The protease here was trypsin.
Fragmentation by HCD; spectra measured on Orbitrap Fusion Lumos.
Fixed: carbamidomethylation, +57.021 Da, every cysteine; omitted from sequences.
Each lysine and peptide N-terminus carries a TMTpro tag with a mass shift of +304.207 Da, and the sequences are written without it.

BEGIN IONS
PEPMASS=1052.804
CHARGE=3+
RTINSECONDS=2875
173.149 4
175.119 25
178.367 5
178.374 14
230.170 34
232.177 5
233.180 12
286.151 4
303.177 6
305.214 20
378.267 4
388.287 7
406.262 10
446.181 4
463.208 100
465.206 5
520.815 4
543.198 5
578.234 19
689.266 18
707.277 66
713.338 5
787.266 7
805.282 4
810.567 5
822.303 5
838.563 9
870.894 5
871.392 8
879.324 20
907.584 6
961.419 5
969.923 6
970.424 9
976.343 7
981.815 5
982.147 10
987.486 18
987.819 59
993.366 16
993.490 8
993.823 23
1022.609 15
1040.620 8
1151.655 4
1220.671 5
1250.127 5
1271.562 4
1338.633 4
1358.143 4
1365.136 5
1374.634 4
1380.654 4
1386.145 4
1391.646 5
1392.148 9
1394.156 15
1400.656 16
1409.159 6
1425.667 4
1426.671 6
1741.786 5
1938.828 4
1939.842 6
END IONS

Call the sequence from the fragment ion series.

The precursor at m/z 1052.804, charge 3+, has a neutral mass of 3155.390 Da.

y ladder as read from the C-terminus, with water plus a proton (19.018) as the base:
y1 175.119: +156.101 = R
y2 303.177: +128.058 = Q
y3 463.208: +160.031 = C(+57.02)
y4 578.234: +115.026 = D
y5 707.277: +129.043 = E
y6 822.303: +115.026 = D
y7 879.324: +57.021 = G
y8 993.366: +114.042 = N
y9 1425.667: +432.301 = K(+304.21)
From the final y ion to the full peptide (MH+): 1730.73 = a gap of unknown composition

b ions read from the N-terminal end; the starting point is a proton (1.007):
b1 406.262: +405.255 = T with the terminal +304.21
b2 838.563: +432.301 = K(+304.21)

From b 838.563, y 1425.667 and the neutral mass: 893.17 = a gap of unknown composition

Partial sequence: TK<gap 893.17>KNGDEDCQR.

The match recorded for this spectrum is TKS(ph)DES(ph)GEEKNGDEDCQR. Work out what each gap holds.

- S(ph)DES(ph)GEE: calculated 893.173, observed 893.17
The peptide's calculated mass is 3155.394 Da.

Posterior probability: 0.99
Annotated peaks:
- 175.12: y1
- 286.15: y2-NH3
- 303.18: y2
- 305.21: intact tag
- 378.27: a1
- 406.26: b1
- 446.18: y3-NH3
- 463.21: y3
- 578.23: y4
- 689.27: y5-H2O
- 707.28: y5
- 713.34: y9²⁺
- 805.28: y6-NH3
- 810.57: a2
- 822.30: y6
- 838.56: b2
- 870.89: y12²⁺
- 871.39: y12²⁺ 13C
- 879.32: y7
- 907.58: b3-H3PO4
- 969.92: y14-H3PO4²⁺
- 970.42: y14-H3PO4²⁺ 13C
- 976.34: y8-NH3
- 993.37: y8
- 1022.61: b4-H3PO4
- 1151.66: b5-H3PO4
- 1425.67: y9
- 1426.67: y9 13C
- 1938.83: y14-H3PO4
- 1939.84: y14-H3PO4 13C